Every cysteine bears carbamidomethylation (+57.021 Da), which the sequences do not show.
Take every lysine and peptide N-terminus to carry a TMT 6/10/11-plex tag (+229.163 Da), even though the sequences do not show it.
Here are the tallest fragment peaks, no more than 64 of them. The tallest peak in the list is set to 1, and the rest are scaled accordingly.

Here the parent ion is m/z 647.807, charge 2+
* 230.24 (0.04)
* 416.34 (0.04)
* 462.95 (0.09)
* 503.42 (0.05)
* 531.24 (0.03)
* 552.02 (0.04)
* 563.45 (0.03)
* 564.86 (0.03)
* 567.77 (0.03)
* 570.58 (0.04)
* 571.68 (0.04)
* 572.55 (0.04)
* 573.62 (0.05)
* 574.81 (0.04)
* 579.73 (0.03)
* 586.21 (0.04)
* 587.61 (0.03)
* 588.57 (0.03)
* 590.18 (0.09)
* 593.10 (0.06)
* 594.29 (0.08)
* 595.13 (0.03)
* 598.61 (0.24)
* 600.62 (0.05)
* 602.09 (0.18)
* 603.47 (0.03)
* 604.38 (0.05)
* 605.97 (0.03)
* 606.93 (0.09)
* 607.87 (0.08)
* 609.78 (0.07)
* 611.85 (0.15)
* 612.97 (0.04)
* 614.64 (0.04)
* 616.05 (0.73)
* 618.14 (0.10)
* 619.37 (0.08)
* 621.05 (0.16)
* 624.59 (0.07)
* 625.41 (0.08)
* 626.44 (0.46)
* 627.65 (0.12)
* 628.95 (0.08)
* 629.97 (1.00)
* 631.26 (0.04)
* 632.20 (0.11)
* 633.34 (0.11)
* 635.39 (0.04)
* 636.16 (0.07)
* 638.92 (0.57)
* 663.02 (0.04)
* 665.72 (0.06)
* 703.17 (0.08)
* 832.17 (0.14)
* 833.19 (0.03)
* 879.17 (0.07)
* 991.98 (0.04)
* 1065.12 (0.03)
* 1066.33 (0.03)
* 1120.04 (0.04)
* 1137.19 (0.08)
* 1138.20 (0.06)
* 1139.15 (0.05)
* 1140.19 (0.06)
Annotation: 462.95 = y3 +CQR | 879.17 = y7 | 632.20 = b3 +WSE | 703.17 = b4 +A | 832.17 = b5 +E | 638.92 = prec-H2O^2+ | 833.19 = b5 M+1
Best hit: WSEAECQR
Probability: 99%
Share of listed intensity explained: 16%
Cleavages seen: 4 of 7
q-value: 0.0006
Taxon: Homo sapiens
Measured neutral mass: 1293.599 Da
Stretches of unproven order: S2-E3, C6-R8

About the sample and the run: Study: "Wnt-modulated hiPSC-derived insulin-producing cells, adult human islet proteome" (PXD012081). Sample species: Homo sapiens. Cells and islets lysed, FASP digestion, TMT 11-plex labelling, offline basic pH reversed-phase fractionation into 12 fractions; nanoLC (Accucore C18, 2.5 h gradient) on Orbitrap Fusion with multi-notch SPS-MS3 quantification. Recorded for this sample: run type: fraction series; material: hiPSC-derived pancreatic endocrine cells and adult pancreatic islets (mixed in TMT pool); extract: basic pH reversed-phase peptide fraction. Peptides were generated by digestion with trypsin. Mass spectrometer Orbitrap Fusion, fragmentation CID. Expect fragment mass errors of up to 0.5 m/z.